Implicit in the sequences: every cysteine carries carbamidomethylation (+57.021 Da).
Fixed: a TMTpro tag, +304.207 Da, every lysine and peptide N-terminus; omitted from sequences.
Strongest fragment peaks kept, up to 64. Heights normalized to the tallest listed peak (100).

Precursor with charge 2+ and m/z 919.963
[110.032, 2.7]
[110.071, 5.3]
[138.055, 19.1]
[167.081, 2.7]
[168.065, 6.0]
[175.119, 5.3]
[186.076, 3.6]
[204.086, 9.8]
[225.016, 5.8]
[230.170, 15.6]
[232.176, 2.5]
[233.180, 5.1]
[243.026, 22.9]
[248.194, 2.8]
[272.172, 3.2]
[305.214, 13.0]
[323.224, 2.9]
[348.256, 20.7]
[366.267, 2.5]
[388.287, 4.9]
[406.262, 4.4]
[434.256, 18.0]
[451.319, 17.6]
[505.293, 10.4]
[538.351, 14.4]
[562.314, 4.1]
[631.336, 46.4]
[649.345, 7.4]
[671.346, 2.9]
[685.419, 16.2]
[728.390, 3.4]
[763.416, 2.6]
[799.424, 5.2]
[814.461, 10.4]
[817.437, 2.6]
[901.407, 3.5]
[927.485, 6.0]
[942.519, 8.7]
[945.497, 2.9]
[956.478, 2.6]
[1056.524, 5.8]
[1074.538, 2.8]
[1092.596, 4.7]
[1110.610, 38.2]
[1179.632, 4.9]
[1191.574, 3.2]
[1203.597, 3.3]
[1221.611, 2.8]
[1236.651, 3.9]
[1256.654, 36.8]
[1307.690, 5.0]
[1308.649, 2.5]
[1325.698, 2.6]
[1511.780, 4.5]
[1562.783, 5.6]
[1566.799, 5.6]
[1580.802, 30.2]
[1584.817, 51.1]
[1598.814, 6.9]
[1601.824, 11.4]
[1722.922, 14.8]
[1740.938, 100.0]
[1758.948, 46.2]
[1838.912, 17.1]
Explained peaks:
y1	451.32
y2	538.35
y3	685.42
y4	814.46
y5	942.52
y7	1110.61
b1	434.26
b2	505.29
b3	562.31
y7-H2O	1092.60
y8-H3PO4	1179.63
y9-H3PO4	1236.65
y10-H3PO4	1307.69
b4-H3PO4	631.34
b5-H3PO4	728.39
b6-H3PO4	799.42
b7-H3PO4	927.49
b8-H3PO4	1056.52
b9-H3PO4	1203.60
a1	406.26
precursor	1838.91
intact tag	305.21
First choice: EAGS[Phospho]PAQEFSK
Est. probability: 99%
PTMs: phosphorylation on S4 | Molecular formula: C65[13C]14H126N15[15N]4O28P | Explained intensity: 35% | Backbone bonds with an ion: 9 of 10 | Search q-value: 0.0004 | Protein: Proline-rich coiled-coil 2B (Prrc2b, D3ZZ51) | Location: 617-627 | Organism: Rattus norvegicus | Neutral mass: 1837.911 Da

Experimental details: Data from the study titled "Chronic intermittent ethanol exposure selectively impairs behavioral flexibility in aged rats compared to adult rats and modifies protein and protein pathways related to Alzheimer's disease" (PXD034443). Derived from Rattus norvegicus. Sample details: material: hippocampus; time: aged (70 weeks old at start); extract: phosphopeptide enrichment; tmt mix: ethanol gavage and water gavage rats; fraction: 4. The proteins had been digested by trypsin. Spectrometer: Q Exactive HF.